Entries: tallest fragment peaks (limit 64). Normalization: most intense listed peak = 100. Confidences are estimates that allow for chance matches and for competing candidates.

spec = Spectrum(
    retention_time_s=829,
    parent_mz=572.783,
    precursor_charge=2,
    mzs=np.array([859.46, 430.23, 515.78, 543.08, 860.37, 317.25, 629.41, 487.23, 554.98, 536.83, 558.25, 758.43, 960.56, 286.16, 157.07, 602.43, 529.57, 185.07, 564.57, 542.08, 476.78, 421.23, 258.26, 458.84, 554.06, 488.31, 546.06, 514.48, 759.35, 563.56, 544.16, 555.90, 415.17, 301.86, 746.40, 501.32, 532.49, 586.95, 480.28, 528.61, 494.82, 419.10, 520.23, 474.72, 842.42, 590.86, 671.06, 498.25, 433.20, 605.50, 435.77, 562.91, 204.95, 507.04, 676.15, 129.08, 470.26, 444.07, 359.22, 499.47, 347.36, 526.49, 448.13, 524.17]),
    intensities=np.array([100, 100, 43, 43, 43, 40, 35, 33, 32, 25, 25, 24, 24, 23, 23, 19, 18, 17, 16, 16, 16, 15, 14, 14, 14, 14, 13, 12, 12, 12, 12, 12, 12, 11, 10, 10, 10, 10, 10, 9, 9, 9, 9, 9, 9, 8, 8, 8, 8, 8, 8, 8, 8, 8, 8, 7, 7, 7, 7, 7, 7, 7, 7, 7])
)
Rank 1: SPTTEAAPGTGR
Reliability: 99%
Close rivals: none
Modifications: none; Formula: C46H77N15O19; Monoisotopic mass: 1143.5520 Da; Matched intensity: 46%; Protein's organism: Mus musculus; Neutral mass: 1143.551 Da; Residues the ladder does not order: P8-R12
Ions assigned: [(157.07, "a2+ or y1-H2O+"), (185.07, "b2+"), (258.26, "a3+"), (286.16, "b3+"), (359.22, "a4+"), (430.23, "y9++"), (470.26, "y5-NH3+"), (487.23, "y5+"), (498.25, "b5-H2O+"), (529.57, "y11++"), (558.25, "y6+"), (629.41, "y7+"), (758.43, "y8+"), (759.35, "y8+ 13C"), (842.42, "y9-NH3+"), (859.46, "y9+"), (860.37, "y9+ 13C"), (960.56, "y10+")]

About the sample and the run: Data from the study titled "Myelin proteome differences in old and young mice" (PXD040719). The sample was prepared from Mus musculus. Sample conditions: strain: C57BL/6J; material: sciatic nerve myelin fraction (pooled nerves); extract: myelin isolated by sucrose gradient ultracentrifugation. The protease here was trypsin. Fragmentation by HCD; spectra measured on Orbitrap Fusion Lumos. Fragment masses are of low resolution, good to about 0.5 m/z.